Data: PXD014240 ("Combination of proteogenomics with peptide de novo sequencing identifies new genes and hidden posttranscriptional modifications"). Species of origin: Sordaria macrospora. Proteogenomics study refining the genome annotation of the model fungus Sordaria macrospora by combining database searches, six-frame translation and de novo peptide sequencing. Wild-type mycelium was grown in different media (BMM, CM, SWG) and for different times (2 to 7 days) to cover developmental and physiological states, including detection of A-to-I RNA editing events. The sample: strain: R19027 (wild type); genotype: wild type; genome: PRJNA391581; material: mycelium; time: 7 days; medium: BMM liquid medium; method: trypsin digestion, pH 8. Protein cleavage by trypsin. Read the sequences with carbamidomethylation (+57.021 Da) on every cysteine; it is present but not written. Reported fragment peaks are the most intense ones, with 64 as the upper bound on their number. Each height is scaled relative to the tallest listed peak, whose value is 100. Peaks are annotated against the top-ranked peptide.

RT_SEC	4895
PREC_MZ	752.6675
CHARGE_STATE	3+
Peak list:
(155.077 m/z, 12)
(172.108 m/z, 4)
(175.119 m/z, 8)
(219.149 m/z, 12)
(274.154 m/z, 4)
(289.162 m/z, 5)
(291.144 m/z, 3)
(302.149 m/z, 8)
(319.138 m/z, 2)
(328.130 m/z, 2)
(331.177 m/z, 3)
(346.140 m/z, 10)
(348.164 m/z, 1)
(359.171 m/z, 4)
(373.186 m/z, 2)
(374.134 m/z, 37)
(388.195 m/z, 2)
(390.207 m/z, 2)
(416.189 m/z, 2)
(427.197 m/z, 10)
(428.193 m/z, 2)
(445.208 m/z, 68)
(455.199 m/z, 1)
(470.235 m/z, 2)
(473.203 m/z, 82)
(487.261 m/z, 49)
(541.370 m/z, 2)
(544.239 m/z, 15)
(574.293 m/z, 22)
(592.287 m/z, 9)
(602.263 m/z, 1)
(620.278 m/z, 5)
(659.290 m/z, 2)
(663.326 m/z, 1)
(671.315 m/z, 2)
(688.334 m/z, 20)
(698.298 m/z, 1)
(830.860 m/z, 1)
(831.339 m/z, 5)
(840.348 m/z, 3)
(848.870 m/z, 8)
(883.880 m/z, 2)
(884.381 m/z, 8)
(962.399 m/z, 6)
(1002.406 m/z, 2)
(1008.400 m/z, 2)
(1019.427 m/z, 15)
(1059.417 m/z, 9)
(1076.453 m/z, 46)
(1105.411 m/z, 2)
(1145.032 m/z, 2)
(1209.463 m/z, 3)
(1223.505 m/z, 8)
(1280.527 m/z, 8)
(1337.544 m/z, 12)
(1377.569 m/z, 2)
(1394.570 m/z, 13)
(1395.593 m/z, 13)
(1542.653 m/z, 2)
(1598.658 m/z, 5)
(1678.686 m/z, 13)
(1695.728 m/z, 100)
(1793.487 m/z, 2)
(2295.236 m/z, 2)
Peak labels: y1 = 175.119; y2 = 289.162; y3 = 390.207; y4 = 487.261; y5 = 574.293; y6 = 688.334; y8 = 962.399; y9 = 1019.427; y10 = 1076.453; y11 = 1223.505; y12 = 1280.527; y13 = 1337.544; y14 = 1394.570; y16 = 1598.658; y17 = 1695.728; y18 2+ = 883.880; y3-NH3 = 373.186; y4-NH3 = 470.235; y6-NH3 = 671.315; y7-NH3 = 831.339; y9-NH3 = 1002.406; y10-NH3 = 1059.417; y14-NH3 = 1377.569; y17-NH3 = 1678.686; b3-NH3 = 374.134; b4-NH3 = 473.203; b5-NH3 = 544.239; b7-NH3 = 698.298; int PGF = 302.149; int GFGG = 319.138; int PGFG = 359.171; int PGFGG = 416.189
Possible identities: {"QDFVAPGFGGGFGGNCNSPTNR": "99%"}
Molecular formula: C96H138N30O32S
Monoisotopic mass: 2254.9814 Da
Residues the ladder does not order: Q1-V4, G7-F8, N15-C16